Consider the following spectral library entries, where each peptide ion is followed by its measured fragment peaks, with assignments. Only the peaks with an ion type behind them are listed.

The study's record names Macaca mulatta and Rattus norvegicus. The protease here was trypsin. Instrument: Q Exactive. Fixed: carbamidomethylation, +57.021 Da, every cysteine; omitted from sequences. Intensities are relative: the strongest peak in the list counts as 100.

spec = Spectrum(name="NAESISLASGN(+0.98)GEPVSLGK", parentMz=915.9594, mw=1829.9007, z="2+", ms2=[(129.102,23.3,"y1-H2O"),(130.086,5.2,"y1-NH3"),(147.113,7.7,"y1"),(158.092,9.9,"a2"),(169.061,6.7,"b2-NH3"),(173.129,4.7,"int. SI-CO"),(186.087,39.6,"b2"),(201.124,7.3,"int. SI"),(204.134,27.4,"y2"),(288.153,4.5,"int. SIS"),(315.130,27.8,"b3"),(317.218,15.0,"y3"),(384.152,45.3,"b4-H2O"),(402.161,17.3,"b4"),(404.249,46.8,"y4"),(497.235,9.1,"b5-H2O"),(584.267,8.9,"b6-H2O"),(600.370,100.0,"y6"),(786.431,25.0,"y8"),(958.485,27.6,"y10"),(1045.517,56.0,"y11"),(1116.553,59.8,"y12"),(1229.648,7.0,"y13"),(1316.664,51.6,"y14"),(1429.736,6.7,"y15")])
Estimated probability: 98%